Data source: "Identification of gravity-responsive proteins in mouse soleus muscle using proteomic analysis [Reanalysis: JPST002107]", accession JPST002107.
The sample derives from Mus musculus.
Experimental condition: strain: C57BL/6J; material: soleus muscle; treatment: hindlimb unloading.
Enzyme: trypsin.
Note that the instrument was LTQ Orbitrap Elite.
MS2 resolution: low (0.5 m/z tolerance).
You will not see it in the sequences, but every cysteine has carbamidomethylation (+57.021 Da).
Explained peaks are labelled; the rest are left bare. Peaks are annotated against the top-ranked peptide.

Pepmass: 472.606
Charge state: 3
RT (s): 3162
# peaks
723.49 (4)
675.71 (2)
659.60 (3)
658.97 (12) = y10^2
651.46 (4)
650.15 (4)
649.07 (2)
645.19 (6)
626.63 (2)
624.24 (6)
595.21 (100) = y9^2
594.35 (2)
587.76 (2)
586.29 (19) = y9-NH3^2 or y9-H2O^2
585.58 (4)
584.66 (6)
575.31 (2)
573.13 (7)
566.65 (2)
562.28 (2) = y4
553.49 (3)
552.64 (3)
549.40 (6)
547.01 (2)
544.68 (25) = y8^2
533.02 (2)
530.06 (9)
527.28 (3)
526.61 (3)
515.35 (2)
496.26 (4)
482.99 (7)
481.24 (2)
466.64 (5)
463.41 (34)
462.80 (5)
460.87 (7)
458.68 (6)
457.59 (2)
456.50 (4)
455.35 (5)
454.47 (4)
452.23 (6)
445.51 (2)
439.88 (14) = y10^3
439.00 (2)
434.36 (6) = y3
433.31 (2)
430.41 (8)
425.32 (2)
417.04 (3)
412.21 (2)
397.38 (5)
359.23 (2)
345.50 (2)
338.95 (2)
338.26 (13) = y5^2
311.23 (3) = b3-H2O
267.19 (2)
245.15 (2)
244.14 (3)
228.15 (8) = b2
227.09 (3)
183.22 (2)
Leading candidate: VKTPWELKWTK - 99%
Mods: none | Chemical formula: C69H106N16O16 | Monoisotopic mass: 1414.7973 Da | Matched intensity: 48% | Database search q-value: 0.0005 | Measured neutral mass: 1414.796 Da | Order taken from the database: P4-E6, W9-K11